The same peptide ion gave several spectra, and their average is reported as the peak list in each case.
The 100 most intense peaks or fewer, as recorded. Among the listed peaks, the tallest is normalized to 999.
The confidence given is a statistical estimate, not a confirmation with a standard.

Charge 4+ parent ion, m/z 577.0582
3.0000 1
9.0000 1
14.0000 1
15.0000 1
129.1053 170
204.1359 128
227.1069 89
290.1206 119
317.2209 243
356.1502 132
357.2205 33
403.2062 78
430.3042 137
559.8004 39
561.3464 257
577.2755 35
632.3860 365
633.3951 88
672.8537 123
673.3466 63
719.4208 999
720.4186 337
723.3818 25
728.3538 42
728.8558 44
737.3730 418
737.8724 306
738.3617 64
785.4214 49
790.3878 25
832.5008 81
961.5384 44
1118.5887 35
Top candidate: IKDGENKVFSPEEISAMILGK
Probability: 99%
Modified residues: none | Theoretical neutral mass: 2304.2035 Da | Residues whose order the peaks leave open: I1-D3, G4-K7, V8-S10, P11-E12, G20-K21
Peaks accounted for:
y1-H2O	129.1053
y2	204.1359
int PE	227.1069
int SAM	290.1206
y3	317.2209
int PEE	356.1502
b3	357.2205
int ISAM	403.2062
y4	430.3042
b10++	559.8004
y5	561.3464
y6	632.3860
y6 isotope	633.3951
b12++	672.8537
b12++ isotope	673.3466
y7	719.4208
y7 isotope	720.4186
b13-H2O++	728.3538
b13-NH3++	728.8558
b13++	737.3730
b13++ isotope	737.8724
b13++ 2nd isotope	738.3617
b7	785.4214
y8	832.5008
y9	961.5384
b10	1118.5887

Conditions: Sample: Zea mays. Method used for fragmentation: CID.